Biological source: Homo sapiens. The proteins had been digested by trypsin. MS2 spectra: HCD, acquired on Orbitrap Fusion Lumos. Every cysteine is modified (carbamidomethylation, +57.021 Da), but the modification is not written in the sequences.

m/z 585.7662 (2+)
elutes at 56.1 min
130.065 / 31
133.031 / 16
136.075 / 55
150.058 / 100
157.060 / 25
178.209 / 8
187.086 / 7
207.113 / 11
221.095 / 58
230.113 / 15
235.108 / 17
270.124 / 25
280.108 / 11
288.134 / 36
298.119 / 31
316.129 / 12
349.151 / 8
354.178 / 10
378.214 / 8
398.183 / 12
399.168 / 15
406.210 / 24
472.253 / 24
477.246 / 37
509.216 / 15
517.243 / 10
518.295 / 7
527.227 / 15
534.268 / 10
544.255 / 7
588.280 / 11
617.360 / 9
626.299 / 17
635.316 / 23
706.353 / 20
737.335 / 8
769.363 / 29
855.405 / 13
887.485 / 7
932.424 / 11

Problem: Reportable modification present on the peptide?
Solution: Yes, it is modified: a diglycine remnant of ubiquitin on K5.

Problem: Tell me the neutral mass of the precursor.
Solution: It is 1169.518 Da, since (m/z − 1.00728) × 2 gives that value.

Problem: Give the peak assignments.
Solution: 136.075 imm Y, 150.058 y1, 207.113 int YA-CO, 221.095 y2, 230.113 int TQ, 235.108 int YA, 288.134 a2, 298.119 b2-H2O, 316.129 b2, 378.214 int K[GG]Y-CO, 399.168 b3-H2O, 406.210 int K[GG]Y, 472.253 int TQK[GG], 477.246 int K[GG]YA, 527.227 b4-H2O, 534.268 int QK[GG]Y, 626.299 y4, 635.316 int TQK[GG]Y, 737.335 y5-NH3, 769.363 b5-H2O, 855.405 y6, 932.424 b6-H2O

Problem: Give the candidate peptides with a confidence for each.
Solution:
#1 EWTQK[GG]YAM (0.99)

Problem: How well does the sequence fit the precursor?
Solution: That is an error of +0.3 ppm, since the calculated m/z is 585.7660.